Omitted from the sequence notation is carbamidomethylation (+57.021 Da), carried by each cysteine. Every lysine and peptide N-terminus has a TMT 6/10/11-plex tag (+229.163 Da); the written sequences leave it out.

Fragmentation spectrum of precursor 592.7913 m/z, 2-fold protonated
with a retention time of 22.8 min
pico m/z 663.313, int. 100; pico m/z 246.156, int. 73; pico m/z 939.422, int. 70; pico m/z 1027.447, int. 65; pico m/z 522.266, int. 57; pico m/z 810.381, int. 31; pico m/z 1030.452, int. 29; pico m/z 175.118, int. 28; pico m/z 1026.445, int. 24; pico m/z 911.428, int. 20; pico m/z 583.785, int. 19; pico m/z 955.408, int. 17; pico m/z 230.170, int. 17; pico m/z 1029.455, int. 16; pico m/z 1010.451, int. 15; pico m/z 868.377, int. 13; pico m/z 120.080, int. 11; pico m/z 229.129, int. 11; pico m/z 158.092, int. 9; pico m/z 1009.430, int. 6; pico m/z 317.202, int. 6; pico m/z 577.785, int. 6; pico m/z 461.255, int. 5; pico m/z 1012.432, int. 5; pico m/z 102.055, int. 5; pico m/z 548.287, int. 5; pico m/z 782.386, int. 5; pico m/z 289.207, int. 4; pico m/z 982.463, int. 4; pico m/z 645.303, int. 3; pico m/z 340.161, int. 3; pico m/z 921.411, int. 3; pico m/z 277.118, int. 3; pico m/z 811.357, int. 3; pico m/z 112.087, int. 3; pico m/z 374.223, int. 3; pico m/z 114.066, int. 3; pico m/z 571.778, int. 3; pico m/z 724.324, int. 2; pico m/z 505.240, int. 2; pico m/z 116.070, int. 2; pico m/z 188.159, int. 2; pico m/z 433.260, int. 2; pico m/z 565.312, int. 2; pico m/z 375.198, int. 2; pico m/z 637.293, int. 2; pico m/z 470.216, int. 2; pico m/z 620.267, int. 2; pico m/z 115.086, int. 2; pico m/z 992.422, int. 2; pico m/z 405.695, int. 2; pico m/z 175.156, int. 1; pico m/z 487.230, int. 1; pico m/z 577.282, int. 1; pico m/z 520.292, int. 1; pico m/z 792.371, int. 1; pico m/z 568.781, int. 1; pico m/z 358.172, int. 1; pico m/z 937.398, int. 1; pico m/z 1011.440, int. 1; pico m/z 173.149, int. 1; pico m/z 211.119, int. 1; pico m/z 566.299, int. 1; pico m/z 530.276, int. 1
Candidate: SGSSDFEAR - near certain
Calculated monoisotopic mass: 1183.5672 Da
Error: +0.7 ppm
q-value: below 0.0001
Peaks accounted for:
pico m/z 663.313, int. 100 (b5); pico m/z 246.156, int. 73 (y2); pico m/z 939.422, int. 70 (b7); pico m/z 1027.447, int. 65 (?); pico m/z 522.266, int. 57 (y4); pico m/z 810.381, int. 31 (b6); pico m/z 1030.452, int. 29 (?); pico m/z 175.118, int. 28 (y1); pico m/z 1026.445, int. 24 (?); pico m/z 911.428, int. 20 (a7); pico m/z 583.785, int. 19 (precursor-H2O²⁺); pico m/z 955.408, int. 17 (?); pico m/z 230.170, int. 17 (tag ion); pico m/z 1029.455, int. 16 (?); pico m/z 1010.451, int. 15 (?); pico m/z 868.377, int. 13 (y8); pico m/z 120.080, int. 11 (F immonium); pico m/z 229.129, int. 11 (y2-NH3); pico m/z 158.092, int. 9 (y1-NH3); pico m/z 1009.430, int. 6 (?); pico m/z 317.202, int. 6 (b1); pico m/z 577.785, int. 6 (?); pico m/z 461.255, int. 5 (b3); pico m/z 1012.432, int. 5 (?); pico m/z 102.055, int. 5 (E immonium); pico m/z 548.287, int. 5 (b4); pico m/z 782.386, int. 5 (a6); pico m/z 289.207, int. 4 (a1); pico m/z 982.463, int. 4 (?); pico m/z 645.303, int. 3 (b5-H2O); pico m/z 340.161, int. 3 (?); pico m/z 921.411, int. 3 (b7-H2O); pico m/z 277.118, int. 3 (int(FE)); pico m/z 811.357, int. 3 (y7); pico m/z 112.087, int. 3 (R-NH3 immonium); pico m/z 374.223, int. 3 (b2); pico m/z 114.066, int. 3 (?); pico m/z 571.778, int. 3 (?); pico m/z 724.324, int. 2 (y6); pico m/z 505.240, int. 2 (y4-NH3); pico m/z 116.070, int. 2 (?); pico m/z 188.159, int. 2 (?); pico m/z 433.260, int. 2 (a3); pico m/z 565.312, int. 2 (?); pico m/z 375.198, int. 2 (y3); pico m/z 637.293, int. 2 (y5); pico m/z 470.216, int. 2 (?); pico m/z 620.267, int. 2 (y5-NH3); pico m/z 115.086, int. 2 (?); pico m/z 992.422, int. 2 (?); pico m/z 405.695, int. 2 (?); pico m/z 175.156, int. 1 (?); pico m/z 487.230, int. 1 (?); pico m/z 577.282, int. 1 (?); pico m/z 520.292, int. 1 (a4); pico m/z 792.371, int. 1 (b6-H2O); pico m/z 568.781, int. 1 (?); pico m/z 358.172, int. 1 (y3-NH3); pico m/z 937.398, int. 1 (?); pico m/z 1011.440, int. 1 (?); pico m/z 173.149, int. 1 (?); pico m/z 211.119, int. 1 (?); pico m/z 566.299, int. 1 (?); pico m/z 530.276, int. 1 (b4-H2O)

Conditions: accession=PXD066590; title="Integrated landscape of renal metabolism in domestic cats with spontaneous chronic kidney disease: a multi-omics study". The analysed material came from Felis catus. Sample conditions: material: kidney cortex. Digestion of the proteins employed trypsin. The data come from Orbitrap Fusion Lumos.